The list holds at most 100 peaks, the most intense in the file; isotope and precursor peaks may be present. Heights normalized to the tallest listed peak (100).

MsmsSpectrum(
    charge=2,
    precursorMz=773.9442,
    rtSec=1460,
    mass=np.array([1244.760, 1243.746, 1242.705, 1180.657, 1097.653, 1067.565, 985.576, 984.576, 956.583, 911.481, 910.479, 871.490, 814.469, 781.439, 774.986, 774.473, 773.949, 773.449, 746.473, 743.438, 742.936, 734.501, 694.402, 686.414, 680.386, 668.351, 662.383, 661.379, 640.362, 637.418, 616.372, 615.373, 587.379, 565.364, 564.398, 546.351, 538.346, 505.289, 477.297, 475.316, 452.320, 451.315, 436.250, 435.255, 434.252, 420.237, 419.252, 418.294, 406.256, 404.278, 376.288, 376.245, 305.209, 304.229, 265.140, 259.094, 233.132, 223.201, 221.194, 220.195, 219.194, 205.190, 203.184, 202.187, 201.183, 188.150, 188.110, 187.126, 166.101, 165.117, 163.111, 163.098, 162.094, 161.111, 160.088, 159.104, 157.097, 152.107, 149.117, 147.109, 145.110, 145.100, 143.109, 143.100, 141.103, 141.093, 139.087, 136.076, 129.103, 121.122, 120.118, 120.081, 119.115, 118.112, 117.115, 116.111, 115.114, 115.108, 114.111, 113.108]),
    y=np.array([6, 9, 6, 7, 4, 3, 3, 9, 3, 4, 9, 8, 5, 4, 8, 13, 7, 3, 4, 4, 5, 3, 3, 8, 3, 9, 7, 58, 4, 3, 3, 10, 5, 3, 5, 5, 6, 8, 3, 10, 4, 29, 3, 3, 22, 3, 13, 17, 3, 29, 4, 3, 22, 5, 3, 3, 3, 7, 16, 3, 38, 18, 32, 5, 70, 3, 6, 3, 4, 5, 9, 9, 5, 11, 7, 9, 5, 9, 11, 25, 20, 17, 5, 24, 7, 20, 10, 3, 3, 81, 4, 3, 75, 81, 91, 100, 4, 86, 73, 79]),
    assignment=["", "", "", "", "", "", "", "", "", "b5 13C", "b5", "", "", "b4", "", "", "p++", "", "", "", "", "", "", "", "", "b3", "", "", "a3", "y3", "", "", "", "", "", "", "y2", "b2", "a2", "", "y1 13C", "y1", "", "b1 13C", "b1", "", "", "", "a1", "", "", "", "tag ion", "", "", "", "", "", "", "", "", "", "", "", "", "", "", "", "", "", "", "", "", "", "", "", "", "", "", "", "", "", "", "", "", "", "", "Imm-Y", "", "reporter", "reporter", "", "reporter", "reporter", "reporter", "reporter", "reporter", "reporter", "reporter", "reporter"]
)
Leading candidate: [+304.2054]-EAYLEVSK[+304.2054] - high, 90%
Calculated mass: 1545.8864 Da | Explained intensity: 53% | Cleavages seen: 7 of 7 | Source protein: Lysine--tRNA ligase (lysS, B0JIK2) | Position in protein: 146-153 | Organism: Microcystis aeruginosa | Precursor neutral mass: 1545.874 Da | Stretches of unproven order: none

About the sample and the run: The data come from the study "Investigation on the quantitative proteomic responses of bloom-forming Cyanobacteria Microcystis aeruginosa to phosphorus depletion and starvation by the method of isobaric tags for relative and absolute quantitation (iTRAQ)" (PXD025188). The sample derives from Microcystis aeruginosa. The study asks how phosphorus limitation changes the proteome of the bloom-forming cyanobacterium Microcystis aeruginosa FACHB-905 and its microcystin production. Cultures were grown for 7 days at 5.4, 0.054 or 0 mg/L phosphorus, and biological replicates were combined in one 8-plex iTRAQ experiment. The runs are the 15 SCX fractions of that single labelled mixture. Experimental condition: strain: FACHB-905; material: cells; medium: BG-11 with varied phosphorus; time: 7 days; mixed conditions: phosphorus 5.4 mg/L (2 replicates), 0.054 mg/L (3 replicates), 0 mg/L (3 replicates); fraction: SCX fraction 7. Proteins were digested with trypsin. Instrument: Q Exactive HF; fragmentation: HCD.